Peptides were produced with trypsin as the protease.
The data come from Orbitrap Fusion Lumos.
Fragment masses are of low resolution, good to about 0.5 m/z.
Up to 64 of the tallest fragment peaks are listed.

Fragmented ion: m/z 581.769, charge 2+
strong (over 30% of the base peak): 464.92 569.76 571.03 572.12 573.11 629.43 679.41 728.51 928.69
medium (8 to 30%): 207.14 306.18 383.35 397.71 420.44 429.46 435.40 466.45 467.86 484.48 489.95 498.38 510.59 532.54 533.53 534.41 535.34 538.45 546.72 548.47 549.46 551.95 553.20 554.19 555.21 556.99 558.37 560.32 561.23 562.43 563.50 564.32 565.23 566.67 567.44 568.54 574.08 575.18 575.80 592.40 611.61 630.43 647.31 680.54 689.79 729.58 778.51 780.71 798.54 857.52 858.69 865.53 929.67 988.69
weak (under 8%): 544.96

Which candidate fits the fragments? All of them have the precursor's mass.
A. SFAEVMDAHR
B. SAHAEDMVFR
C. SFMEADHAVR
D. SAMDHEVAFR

Result: A, SFAEVMDAHR. In terms of matched b and y ions, the counts are 14 for A, 5 for B, 5 for C and 2 for D.

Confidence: 99%
What each peak is:
parent-H2O^2+: 573.11
y8^2+: 464.92
y5: 629.43
y6: 728.51
y8: 928.69
y7: 857.52
y4: 498.38
y6 isotope: 729.58
y9^2+: 538.45
y5 isotope: 630.43
b4: 435.40
b5: 534.41
y8 isotope: 929.67
y7 isotope: 858.69
y7^2+: 429.46
b3: 306.18
y3: 383.35
b9: 988.69